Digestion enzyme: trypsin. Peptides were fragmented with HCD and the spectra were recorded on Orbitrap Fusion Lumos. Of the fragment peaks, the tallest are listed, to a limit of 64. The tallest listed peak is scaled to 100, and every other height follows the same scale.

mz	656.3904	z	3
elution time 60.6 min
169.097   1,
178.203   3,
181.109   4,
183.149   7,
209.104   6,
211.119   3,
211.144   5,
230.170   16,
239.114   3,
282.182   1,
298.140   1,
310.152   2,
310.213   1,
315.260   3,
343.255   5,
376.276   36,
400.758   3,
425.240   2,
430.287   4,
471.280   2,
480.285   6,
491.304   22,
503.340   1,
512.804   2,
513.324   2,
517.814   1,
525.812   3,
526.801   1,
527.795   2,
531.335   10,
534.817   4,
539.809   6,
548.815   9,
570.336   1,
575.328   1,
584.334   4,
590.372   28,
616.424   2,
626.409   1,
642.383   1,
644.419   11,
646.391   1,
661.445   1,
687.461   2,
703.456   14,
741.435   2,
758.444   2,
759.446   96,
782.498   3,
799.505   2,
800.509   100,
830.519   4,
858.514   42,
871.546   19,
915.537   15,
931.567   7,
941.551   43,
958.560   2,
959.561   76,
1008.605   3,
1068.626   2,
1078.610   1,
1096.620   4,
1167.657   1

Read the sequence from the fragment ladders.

Taking the precursor at m/z 656.3904 with its charge of 3+, we get a neutral mass of 1966.149 Da.

y series, C-terminal end first, starting from the mass of water plus a proton (19.018):
y1 376.276: +357.258 = K(+229.16)
y2 491.304: +115.028 = D
y3 590.372: +99.068 = V
y4 703.456: +113.084 = L/I
y5 800.509: +97.053 = P
y6 871.546: +71.037 = A
y7 1008.605: +137.059 = H
The whole peptide (MH+) lies 958.55 above the last y ion, matching residues not identified by this step

b ladder, read from the N-terminal end, beginning with a proton (1.007):
b1 343.255: +342.248 = L/I with the terminal +229.16
b2 430.287: +87.032 = S
b3 531.335: +101.048 = T
b4 644.419: +113.084 = L/I
b5 759.446: +115.027 = D
b6 858.514: +99.068 = V
b7 959.561: +101.047 = T
b8 1096.620: +137.059 = H
b9 1167.657: +71.037 = A

Answer: the peptide is [TMT6plex]-LSTLDVTHAPLVDK[TMT6plex], with calculated mass 1966.150 Da. These steps cannot tell L from I.

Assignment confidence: 99%
Peak identities: y_1 at 376.276; y_2 at 491.304; y_3 at 590.372; y_4 at 703.456; y_5 at 800.509; y_5²⁺ at 400.758; y_6 at 871.546; y_7 at 1008.605; b_1 at 343.255; b_2 at 430.287; b_3 at 531.335; b_4 at 644.419; b_5 at 759.446; b_6 at 858.514; b_7 at 959.561; b_8 at 1096.620; b_8²⁺ at 548.815; b_9 at 1167.657; b_9²⁺ at 584.334; y_5-H2O at 782.498; b_3-H2O at 513.324; b_4-H2O at 626.409; b_5-H2O at 741.435; b_7-H2O at 941.551; b_8-H2O at 1078.610; b_8-H2O²⁺ at 539.809; b_9-H2O²⁺ at 575.328; a_1 at 315.260; a_3 at 503.340; a_4 at 616.424; a_6 at 830.519; a_7 at 931.567; a_8 at 1068.626; internal AP at 169.097; internal HA-CO at 181.109; internal PL-CO at 183.149; internal HA at 209.104; internal TH-CO at 211.119; internal PL at 211.144; internal TH at 239.114; internal APL at 282.182; internal THA at 310.152; internal PLV at 310.213; internal PLVD at 425.240; whole tag at 230.170